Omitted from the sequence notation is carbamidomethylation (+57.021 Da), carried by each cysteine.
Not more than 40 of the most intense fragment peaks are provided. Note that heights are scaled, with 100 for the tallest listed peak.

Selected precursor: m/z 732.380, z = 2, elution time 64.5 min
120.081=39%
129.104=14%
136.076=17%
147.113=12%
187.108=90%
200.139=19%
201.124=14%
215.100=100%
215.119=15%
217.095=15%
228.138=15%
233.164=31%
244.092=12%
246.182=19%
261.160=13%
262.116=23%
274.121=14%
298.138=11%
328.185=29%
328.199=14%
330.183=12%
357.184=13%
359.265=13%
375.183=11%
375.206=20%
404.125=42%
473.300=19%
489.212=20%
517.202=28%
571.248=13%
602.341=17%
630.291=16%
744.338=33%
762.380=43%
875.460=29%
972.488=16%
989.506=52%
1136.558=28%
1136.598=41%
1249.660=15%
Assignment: DVLFNLCENLVK (confident, 99%)
Modified residues: only the fixed ones
Monoisotopic mass: 1462.7490 Da
Share of listed intensity explained: 64%
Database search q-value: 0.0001
Protein: Intraflagellar transport protein 172 homolog (Ift172, Q6VH22)
Location: 1508-1519
Protein's organism: Mus musculus
Interpreted peaks: 120.081 is immonium F, 147.113 is y1, 187.108 is a2, 215.100 is b2, 233.164 is int LF-CO, 244.092 is int EN, 246.182 is y2, 261.160 is int LF, 262.116 is int FN, 274.121 is int LC, 328.185 is b3, 359.265 is y3, 473.300 is y4, 517.202 is int NLCE, 602.341 is y5, 762.380 is y6, 875.460 is y7, 972.488 is y8-NH3, 989.506 is y8, 1136.558 is y9, 1249.660 is y10

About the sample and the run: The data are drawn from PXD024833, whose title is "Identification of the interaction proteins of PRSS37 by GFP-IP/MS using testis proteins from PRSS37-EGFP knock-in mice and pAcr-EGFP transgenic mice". Species sampled: Mus musculus. Conditions of this sample: material: testis; genotype: PRSS37-EGFP knock-in heterozygous; extract: anti-GFP immunoprecipitation. Protease used: trypsin. Note that the instrument was TripleTOF 5600.